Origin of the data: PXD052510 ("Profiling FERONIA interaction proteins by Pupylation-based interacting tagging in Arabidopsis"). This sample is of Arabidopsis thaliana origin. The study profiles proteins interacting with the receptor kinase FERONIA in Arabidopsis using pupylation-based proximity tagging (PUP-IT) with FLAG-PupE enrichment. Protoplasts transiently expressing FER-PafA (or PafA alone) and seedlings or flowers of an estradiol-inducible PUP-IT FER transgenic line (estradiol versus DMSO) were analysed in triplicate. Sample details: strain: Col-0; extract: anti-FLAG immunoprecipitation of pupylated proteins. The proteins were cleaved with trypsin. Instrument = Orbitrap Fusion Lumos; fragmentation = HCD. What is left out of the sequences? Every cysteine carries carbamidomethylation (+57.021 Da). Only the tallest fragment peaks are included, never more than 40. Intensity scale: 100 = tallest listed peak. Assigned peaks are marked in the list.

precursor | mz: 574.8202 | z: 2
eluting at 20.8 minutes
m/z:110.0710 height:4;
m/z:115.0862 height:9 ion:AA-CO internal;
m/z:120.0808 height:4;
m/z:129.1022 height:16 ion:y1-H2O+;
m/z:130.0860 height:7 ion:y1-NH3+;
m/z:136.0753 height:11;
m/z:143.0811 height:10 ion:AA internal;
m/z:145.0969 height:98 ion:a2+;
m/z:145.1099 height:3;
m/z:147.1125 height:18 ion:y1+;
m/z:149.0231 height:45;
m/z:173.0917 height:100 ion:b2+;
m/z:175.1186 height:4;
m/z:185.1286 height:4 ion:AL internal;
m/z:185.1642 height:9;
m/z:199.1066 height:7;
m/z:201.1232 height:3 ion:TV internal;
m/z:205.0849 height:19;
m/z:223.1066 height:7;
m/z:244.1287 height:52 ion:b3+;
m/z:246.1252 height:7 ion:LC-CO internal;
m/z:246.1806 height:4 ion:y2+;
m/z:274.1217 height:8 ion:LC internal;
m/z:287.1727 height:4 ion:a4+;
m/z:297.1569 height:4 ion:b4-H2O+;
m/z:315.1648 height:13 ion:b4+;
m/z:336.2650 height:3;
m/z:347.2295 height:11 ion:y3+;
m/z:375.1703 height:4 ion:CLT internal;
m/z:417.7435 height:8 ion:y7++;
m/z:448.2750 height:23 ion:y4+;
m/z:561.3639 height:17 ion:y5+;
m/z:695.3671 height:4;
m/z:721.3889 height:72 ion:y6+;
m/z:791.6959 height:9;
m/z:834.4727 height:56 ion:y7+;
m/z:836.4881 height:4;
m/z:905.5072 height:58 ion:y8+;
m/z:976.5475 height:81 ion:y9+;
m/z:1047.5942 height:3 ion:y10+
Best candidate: TAAALCLTTVK
Certainty: 99%
Elemental formula: C49H89N13O16S; Monoisotopic mass: 1147.6271 Da; Mass error: -1.1 ppm; Neutral mass: 1147.626 Da; Order not fixed by the main ion series: none